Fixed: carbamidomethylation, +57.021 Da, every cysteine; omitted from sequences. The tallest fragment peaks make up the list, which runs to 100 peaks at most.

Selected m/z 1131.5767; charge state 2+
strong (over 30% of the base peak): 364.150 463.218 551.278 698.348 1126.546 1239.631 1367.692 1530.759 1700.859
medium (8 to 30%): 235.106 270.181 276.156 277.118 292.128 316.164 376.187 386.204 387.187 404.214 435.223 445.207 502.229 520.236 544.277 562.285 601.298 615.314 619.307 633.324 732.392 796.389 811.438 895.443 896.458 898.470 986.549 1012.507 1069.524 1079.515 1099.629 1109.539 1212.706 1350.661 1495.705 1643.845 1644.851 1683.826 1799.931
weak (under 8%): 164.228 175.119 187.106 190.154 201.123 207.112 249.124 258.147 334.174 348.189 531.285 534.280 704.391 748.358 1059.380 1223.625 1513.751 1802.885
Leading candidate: VSFEVGIYQLGGNSLFFQEK
Match probability: 0.99
Intensity explained: 82%
Cleavages seen: 17 of 19
Protein: Ornithine carbamoyltransferase (argF, O67607)
Protein positions: 55-74
Protein's organism: Aquifex aeolicus
Measured neutral mass: 2261.139 Da
Marked peaks: 187.106 b2, 201.123 int SL, 207.112 int SF-CO, 235.106 int SF, 249.124 int FE-CO, 258.147 y2-H2O, 270.181 int VGI, 276.156 y2, 277.118 int FE, 292.128 int YQ, 316.164 b3-H2O, 334.174 b3, 348.189 int SLF, 364.150 int SFE, 376.187 int FEV, 386.204 y3-H2O, 387.187 y3-NH3, 404.214 y3, 435.223 a4, 445.207 b4-H2O, 463.218 b4, 544.277 b5-H2O, 551.278 y4, 562.285 b5, 601.298 b6-H2O, 619.307 b6, 698.348 y5, 704.391 a7, 732.392 b7, 811.438 y6, 895.443 b8, 898.470 y7, 1012.507 y8, 1069.524 y9, 1109.539 y10-NH3, 1126.546 y10, 1239.631 y11, 1350.661 y12-NH3, 1367.692 y12, 1530.759 y13, 1643.845 y14, 1644.851 y14 13C, 1683.826 y15-NH3, 1700.859 y15, 1799.931 y16

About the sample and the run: This one is from Aquifex aeolicus. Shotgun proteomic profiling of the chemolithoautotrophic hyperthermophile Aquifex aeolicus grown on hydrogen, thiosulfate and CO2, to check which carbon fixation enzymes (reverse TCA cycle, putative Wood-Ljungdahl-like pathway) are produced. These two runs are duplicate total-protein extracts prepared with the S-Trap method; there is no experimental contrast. Sample details: strain: VF5; material: cells; medium: SME mineral medium with H2/CO2 and thiosulfate; time: late exponential phase; extract: soluble fraction. Protein cleavage by trypsin. The measurements used Q Exactive as the mass spectrometer and HCD for fragmentation.